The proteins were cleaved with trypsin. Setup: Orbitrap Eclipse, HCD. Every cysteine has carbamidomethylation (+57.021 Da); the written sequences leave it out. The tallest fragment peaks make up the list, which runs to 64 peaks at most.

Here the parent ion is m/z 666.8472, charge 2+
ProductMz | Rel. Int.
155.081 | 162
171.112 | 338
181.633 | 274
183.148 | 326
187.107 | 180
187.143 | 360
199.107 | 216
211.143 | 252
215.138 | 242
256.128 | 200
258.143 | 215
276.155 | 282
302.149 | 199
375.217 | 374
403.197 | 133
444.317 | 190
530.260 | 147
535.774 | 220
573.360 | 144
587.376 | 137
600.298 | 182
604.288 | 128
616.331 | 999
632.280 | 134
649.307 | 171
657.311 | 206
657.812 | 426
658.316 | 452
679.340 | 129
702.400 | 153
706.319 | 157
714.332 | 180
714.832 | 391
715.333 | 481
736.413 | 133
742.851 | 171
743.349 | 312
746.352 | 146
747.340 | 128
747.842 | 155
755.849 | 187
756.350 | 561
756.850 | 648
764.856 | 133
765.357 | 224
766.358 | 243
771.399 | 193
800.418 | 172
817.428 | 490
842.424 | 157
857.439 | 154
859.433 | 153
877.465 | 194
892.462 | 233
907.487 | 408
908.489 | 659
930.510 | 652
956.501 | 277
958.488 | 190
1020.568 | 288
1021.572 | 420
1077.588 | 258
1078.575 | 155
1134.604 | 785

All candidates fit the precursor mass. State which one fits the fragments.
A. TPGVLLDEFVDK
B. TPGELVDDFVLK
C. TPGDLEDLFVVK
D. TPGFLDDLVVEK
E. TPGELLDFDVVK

D (TPGFLDDLVVEK).

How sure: probable
Explained peaks:
171.112 a2
199.107 b2
256.128 b3
258.143 y2-H2O
276.155 y2
302.149 internal PGF
403.197 b4
530.260 internal PGFLD
587.376 y5
616.331 y11²⁺
702.400 y6
817.428 y7
930.510 y8
958.488 b9
1077.588 y9
1134.604 y10